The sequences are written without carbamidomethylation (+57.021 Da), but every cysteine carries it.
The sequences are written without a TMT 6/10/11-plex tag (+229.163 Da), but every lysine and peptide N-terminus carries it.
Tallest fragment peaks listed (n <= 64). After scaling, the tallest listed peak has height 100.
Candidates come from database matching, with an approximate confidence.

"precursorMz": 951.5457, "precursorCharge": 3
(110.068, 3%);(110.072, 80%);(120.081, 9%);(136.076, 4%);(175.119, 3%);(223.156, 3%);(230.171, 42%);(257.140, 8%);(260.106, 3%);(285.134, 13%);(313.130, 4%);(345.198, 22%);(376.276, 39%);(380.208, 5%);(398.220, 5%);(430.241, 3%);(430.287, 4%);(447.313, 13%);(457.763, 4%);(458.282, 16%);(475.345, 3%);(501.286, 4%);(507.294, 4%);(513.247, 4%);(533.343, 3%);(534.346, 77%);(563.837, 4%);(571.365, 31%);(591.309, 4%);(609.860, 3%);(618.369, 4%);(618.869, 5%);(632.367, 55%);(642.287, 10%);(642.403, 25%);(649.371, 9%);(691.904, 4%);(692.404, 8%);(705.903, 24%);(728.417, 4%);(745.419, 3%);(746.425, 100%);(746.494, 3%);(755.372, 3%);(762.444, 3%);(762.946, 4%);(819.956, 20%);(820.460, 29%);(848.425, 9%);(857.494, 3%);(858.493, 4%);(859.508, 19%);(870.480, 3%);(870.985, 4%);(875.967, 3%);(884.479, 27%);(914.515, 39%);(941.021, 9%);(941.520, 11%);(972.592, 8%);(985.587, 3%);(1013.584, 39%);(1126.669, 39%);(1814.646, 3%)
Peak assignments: y5 (746.43) | immonium H (110.07) | y3 (534.35) | b10^2 (632.37) | intact tag (230.17) | b7 (914.52) | b9 (1126.67) | b8 (1013.58) | y1 (376.28) | b3 (571.37) | b13^2 13C (820.46) | b14^2 (884.48) | b4 (642.40) | b11^2 (705.90) | b1 (345.20) | b13^2 (819.96) | y6 (859.51) | b2 (458.28) | y2 (447.31) | int(HF) (285.13) | b15^2 13C (941.52) | immonium F (120.08) | y4 (649.37) | b15^2 (941.02) | int(HF-28) (257.14) | y7 (972.59) | int(IHF) (398.22) | int(HFID) (513.25) | a2 (430.29) | y5-18 (728.42) | b12^2 13C (762.95) | b12^2 (762.44) | b6 (857.49) | b14-17^2 (875.97) | a8 (985.59)
Putative IDs:
#1 DILATNGVIHFIDELLIPDSAK (prob. 0.99)
Chemical formula: C125[13C]8H216N28[15N]2O38
Precursor error: +1.8 ppm
Bond coverage: 20 of 21
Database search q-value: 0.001
Protein match: Transforming growth factor-beta-induced protein ig-h3 (Tgfbi, P82198)
Position in protein: 356-377
Taxon: Mus musculus
Measured neutral mass: 2851.615 Da
Residues whose order the peaks leave open: T5-N6

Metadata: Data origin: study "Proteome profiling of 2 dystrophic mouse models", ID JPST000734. Sample source (organism): Mus musculus. Experimental condition: strain: C57BL/6 background; material: tibialis anterior muscle; health: mixed: healthy and Duchenne muscular dystrophy models; multiplexed genotypes: wild type, mdx, mdx52 (3 mice each); fraction: IEF fraction 26. The digest was prepared with trypsin. Instrument and fragmentation method: Q Exactive, HCD.